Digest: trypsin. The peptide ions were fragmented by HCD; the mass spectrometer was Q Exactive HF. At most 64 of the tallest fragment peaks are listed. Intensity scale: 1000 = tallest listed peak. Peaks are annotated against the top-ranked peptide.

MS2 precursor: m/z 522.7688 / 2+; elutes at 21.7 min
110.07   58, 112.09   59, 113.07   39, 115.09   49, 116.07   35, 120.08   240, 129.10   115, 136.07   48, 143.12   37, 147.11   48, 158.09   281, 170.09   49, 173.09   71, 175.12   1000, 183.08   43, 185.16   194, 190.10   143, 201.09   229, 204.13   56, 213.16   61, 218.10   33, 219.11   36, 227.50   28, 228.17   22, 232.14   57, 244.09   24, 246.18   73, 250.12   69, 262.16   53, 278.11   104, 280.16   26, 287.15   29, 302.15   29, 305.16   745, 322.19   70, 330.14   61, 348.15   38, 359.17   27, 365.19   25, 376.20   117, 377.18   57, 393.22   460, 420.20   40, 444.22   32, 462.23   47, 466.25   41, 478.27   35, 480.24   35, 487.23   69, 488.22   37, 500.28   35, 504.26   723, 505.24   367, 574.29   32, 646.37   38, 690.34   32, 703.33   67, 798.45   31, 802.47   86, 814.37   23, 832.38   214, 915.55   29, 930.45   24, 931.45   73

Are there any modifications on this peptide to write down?
None to report.

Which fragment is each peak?
112.09 immonium R-NH3; 158.09 y1-NH3; 175.12 y1; 185.16 a2; 213.16 b2; 232.14 y2; 330.14 y3-NH3; 574.29 y5; 703.33 y6; 814.37 y7-H2O; 832.38 y7; 931.45 y8

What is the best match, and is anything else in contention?
IVEEVQDGR, 99%

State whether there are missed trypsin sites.
Missed sites: 0.

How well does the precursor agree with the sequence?
Against the calculated m/z of 522.7696, the error is -1.6 ppm.